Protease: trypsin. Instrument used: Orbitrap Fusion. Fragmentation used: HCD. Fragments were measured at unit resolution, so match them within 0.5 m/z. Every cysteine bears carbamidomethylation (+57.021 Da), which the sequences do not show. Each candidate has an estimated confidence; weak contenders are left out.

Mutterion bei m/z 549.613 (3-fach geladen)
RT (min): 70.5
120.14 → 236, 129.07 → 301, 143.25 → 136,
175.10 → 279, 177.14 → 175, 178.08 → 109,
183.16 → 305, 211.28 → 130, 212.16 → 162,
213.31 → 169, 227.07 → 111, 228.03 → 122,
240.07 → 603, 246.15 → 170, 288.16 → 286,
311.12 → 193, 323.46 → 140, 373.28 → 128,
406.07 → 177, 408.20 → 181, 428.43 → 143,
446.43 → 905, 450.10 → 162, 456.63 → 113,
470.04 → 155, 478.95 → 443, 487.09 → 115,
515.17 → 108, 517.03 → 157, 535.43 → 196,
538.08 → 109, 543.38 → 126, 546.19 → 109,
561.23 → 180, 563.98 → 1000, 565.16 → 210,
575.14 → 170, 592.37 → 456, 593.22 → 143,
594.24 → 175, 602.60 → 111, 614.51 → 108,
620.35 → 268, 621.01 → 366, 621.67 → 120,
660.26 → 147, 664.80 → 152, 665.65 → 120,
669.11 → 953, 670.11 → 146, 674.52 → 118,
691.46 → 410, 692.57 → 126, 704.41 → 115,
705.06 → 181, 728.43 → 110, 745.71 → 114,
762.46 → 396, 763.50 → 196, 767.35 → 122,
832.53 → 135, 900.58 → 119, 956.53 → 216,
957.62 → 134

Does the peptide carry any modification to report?
Yes: cyclisation to pyroglutamate on the N-terminus.

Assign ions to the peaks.
- 563.98: y10 2+
- 669.11: y12 2+
- 446.43: y12 3+
- 240.07: b2
- 592.37: y4
- 478.95: y8 2+ or b10 2+
- 691.46: y5 or b7
- 762.46: y6
- 175.10: y1
- 620.35: y11 2+
- 956.53: y8 or b10
- 535.43: y9 2+
- 763.50: y6 13C
- 311.12: b3
- 408.20: b4
- 406.07: y3
- 246.15: y2
- 212.16: a2
- 593.22: y4 13C
- 621.67: b12 2+
- 704.41: y13 2+

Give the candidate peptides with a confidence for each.
(pyro)-QQAPLGLGHAVWCAR [confident]

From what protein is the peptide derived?
UTP--glucose-1-phosphate uridylyltransferase (galU, A0A2N9AP30), residues 110 to 124.

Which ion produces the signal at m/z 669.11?
That peak, m/z 669.11, is y12 2+: the last 12 residues (PLGLGHAVWCAR), charge 2+.

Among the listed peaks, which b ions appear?
b2, b3, b4 and b12.